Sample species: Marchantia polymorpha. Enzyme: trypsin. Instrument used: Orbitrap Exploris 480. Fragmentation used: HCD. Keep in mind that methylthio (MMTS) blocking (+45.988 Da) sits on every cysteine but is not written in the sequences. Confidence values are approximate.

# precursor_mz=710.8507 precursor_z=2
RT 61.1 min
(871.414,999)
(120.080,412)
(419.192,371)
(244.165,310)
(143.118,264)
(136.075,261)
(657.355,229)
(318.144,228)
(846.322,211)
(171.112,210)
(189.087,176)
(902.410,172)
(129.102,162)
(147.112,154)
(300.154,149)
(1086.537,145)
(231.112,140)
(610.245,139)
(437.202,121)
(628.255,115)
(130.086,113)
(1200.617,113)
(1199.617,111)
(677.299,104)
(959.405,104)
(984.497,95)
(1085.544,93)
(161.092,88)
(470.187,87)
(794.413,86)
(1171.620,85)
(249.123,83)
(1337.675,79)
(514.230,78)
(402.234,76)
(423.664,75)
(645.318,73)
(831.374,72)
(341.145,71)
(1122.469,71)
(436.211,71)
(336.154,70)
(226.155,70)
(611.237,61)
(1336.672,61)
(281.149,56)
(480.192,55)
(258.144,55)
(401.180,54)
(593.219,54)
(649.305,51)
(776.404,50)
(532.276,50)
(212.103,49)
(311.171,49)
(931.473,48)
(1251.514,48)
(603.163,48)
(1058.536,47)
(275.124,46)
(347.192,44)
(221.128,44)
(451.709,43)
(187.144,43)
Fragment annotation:
147.112	y1+
244.165	y2+
402.234	y4+
645.318	y6+
871.414	y8+
436.211	y8++
984.497	y9+
1085.544	y10+
189.087	b2+
336.154	b3+
437.202	b4+
129.102	y1-H2O+
130.086	y1-NH3+
226.155	y2-H2O+
318.144	b3-H2O+
419.192	b4-H2O+
532.276	b5-H2O+
161.092	a2+
221.128	internal FT-CO
231.112	internal FT-H2O
249.123	internal FT
341.145	internal PEN
470.187	internal PENE
628.255	internal PENESA
120.080	imm. F
Suggested sequence: TSFTIPENESAPK - confident, 99%
Calculated mass: 1419.6882 Da | Backbone bonds with an ion: 8 of 12 | Precursor neutral mass: 1419.687 Da | Order not shown by the fragments: T1-S2, P6-E7, N8-E9, S10-A11
Likely interfering peptide: RDQNYPGAIAIHHPNVAEK (3+), giving y3+ 347.192, y6+ 657.355, b5+ 677.299, y7+ 794.413, b7+ 831.374, b8+ 902.410, y8+ 931.473, b10+ 1086.537, b11+ 1199.617, b12+ 1336.672